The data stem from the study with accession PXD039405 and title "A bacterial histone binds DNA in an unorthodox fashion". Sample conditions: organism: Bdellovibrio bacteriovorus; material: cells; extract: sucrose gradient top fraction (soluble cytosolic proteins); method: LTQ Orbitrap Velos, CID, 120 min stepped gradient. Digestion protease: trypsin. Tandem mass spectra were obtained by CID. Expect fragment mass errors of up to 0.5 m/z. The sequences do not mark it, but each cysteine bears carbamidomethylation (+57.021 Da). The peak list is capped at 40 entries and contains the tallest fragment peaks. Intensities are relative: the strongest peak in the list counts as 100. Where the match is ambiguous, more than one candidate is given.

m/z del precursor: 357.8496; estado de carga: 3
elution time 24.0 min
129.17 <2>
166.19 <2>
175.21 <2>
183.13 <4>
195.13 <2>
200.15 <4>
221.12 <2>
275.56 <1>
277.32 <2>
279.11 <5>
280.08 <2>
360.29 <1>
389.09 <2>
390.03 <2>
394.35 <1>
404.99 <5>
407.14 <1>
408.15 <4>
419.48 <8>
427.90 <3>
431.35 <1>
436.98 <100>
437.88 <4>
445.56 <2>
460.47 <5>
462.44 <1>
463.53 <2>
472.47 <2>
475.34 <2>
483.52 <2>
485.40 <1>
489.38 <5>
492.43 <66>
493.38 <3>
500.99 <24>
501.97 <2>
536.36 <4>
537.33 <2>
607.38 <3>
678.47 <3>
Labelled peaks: y5 = 607.38 | y6 = 678.47 | y8++ = 436.98 | y9++ = 500.99 | b2 = 200.15 | b2-NH3 = 183.13
Interpretation: AQGHAAEM(+15.99)LK [0.90]
Calculated monoisotopic mass: 1070.5179 Da
Precursor error: +8.5 ppm
Share of listed intensity explained: 48%
Bonds covered: 4 of 9
From protein: thioredoxin-dependent peroxiredoxin (bcp, Q6MM40)
Organism: Bdellovibrio bacteriovorus
Stretches of unproven order: G3-H4, A6-K10